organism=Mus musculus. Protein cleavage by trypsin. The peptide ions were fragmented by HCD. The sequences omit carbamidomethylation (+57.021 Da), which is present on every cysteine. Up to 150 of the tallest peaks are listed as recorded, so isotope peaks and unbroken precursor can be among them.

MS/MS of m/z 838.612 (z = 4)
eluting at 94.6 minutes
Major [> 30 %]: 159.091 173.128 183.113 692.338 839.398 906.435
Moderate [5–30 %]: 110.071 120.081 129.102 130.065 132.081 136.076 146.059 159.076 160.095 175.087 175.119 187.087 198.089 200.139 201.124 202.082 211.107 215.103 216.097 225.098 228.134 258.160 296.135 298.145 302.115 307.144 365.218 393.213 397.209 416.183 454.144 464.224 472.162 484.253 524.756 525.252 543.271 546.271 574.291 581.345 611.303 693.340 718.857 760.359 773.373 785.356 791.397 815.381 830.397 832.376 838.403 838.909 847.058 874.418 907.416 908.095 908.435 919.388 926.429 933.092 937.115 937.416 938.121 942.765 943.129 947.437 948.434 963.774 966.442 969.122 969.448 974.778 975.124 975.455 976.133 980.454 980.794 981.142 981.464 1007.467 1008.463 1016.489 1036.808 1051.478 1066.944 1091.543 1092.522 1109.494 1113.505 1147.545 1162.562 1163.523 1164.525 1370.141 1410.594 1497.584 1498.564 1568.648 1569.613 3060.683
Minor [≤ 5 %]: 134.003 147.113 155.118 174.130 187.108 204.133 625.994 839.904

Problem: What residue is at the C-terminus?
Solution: Residue: lysine (K).

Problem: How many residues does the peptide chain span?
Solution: 29 residues.

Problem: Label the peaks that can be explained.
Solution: 110.071 is H immonium, 120.081 is F immonium, 129.102 is y(1)-H2O, 147.113 is y(1), 159.091 is W immonium, 160.095 is W immonium 13C, 225.098 is b(2), 296.135 is b(3), 307.144 is y(2), 397.209 is internal-PALD, 464.224 is b(5), 543.271 is y(4), 611.303 is internal-PALDVD, 692.338 is b(7), 693.340 is b(7) 13C, 791.397 is b(8), 906.435 is b(9), 947.437 is y(7), 948.434 is y(7) 13C, 1051.478 is b(19)^2, 1092.522 is b(10), 1163.523 is y(9), 1164.525 is y(9) 13C, 1497.584 is y(12), 1568.648 is y(13)

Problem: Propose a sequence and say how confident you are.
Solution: HSAPALDVDWQSNNTFASCSTDMCIHVCK, high, 99%

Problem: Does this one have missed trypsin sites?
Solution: There are none.

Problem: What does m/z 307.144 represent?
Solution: It is y(2) at m/z 307.144: the last 2 residues (CK), charge 1+.

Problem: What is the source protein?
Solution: F-box-like/WD repeat-containing protein TBL1XR1 (Tbl1xr1, Q8BHJ5), residues 307 to 335.

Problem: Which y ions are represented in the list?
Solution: y1, y2, y4, y7, y9, y12 and y13.